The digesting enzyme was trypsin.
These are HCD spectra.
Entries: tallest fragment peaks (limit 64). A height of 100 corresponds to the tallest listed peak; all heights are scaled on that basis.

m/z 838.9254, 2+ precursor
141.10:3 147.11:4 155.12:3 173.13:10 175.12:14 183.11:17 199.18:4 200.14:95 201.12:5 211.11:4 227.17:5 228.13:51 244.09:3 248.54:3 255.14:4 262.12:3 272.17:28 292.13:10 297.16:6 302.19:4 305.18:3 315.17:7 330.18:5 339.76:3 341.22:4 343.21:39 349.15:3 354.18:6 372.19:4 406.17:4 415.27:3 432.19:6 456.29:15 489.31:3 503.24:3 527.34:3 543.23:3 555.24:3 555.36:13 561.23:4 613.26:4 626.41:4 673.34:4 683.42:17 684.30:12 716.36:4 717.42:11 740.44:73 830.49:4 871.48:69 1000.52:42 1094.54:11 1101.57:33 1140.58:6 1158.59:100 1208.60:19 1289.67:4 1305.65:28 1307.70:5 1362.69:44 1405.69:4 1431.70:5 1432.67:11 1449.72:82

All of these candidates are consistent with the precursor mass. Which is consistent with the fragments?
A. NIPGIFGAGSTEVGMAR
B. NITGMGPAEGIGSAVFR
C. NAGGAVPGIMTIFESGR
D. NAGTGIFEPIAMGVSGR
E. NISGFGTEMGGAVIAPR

The peptide is NISGFGTEMGGAVIAPR (E). Matched b and y ions stand at 4 for A, 3 for B, 1 for C, 2 for D and 19 for E.

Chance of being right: 99%
Peak annotations:
mz,ion
175.12,y_1 +R
272.17,y_2 +P
343.21,y_3 +A
456.29,y_4 +I
555.36,y_5 +V
626.41,y_6 +A
683.42,y_7 +G
740.44,y_8 +G
871.48,y_9 +M
1000.52,y_10 +E
1101.57,y_11 +T
1158.59,y_12 +G
1305.65,y_13 +F
1362.69,y_14 +G
1449.72,y_15 +S
228.13,b_2 +NI
315.17,b_3 +S
372.19,b_4 +G
1405.69,b_15
255.14,y_2-NH3
1140.58,y_12-H2O
1431.70,y_15-H2O
716.36,y_15-H2O^2
211.11,b_2-NH3
297.16,b_3-H2O
354.18,b_4-H2O
200.14,a_2
173.13,internal-IS-CO
183.11,internal-IS-H2O
201.12,internal-IS
262.12,internal-GFG
292.13,internal-SGF
341.22,internal-GAVI
349.15,internal-SGFG